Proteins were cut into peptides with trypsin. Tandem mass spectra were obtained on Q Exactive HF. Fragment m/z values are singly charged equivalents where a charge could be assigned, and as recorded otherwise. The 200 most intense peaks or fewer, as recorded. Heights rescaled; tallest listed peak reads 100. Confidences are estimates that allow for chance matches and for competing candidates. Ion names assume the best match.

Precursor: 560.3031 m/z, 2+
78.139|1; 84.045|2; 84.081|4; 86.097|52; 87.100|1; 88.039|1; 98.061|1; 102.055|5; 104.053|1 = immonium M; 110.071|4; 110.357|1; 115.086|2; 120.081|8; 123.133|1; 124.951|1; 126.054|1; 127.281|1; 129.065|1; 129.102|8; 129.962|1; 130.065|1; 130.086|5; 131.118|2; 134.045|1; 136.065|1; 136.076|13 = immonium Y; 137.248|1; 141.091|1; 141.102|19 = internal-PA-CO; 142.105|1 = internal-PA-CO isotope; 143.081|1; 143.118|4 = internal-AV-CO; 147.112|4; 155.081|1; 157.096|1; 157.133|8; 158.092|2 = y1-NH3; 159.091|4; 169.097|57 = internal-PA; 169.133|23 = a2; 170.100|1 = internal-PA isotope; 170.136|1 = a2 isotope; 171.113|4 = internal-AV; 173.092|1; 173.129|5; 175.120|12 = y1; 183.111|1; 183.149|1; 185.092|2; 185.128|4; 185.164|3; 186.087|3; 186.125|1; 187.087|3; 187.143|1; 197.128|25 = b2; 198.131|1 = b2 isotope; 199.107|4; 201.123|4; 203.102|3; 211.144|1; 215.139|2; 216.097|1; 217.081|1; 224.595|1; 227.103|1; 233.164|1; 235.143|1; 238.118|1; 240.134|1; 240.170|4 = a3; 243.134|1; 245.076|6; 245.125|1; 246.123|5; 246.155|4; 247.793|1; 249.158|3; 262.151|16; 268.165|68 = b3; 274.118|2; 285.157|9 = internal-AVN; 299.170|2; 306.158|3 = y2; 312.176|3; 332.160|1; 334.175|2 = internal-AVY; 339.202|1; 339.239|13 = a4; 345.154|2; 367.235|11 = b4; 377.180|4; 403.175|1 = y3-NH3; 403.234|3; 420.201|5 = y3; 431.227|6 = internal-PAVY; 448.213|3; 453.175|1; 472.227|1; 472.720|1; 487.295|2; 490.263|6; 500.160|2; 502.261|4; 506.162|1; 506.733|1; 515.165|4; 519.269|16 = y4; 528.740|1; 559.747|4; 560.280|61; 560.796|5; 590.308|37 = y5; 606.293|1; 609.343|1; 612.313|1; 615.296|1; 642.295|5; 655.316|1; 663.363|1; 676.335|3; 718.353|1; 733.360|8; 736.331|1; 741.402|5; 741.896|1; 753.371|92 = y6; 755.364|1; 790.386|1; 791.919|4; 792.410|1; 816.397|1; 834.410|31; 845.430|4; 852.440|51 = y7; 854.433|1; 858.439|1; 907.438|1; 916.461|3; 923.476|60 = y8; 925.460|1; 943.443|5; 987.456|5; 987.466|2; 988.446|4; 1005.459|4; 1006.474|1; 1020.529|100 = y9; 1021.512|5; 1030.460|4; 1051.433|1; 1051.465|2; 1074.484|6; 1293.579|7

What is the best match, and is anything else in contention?
VPAVYAVNMR (confident, 99%)

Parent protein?
Indole-3-acetaldehyde oxidase (AAO1, Q7G193), residues 1038 to 1047 (other genes whose proteins hold it: 4).

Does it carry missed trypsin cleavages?
None.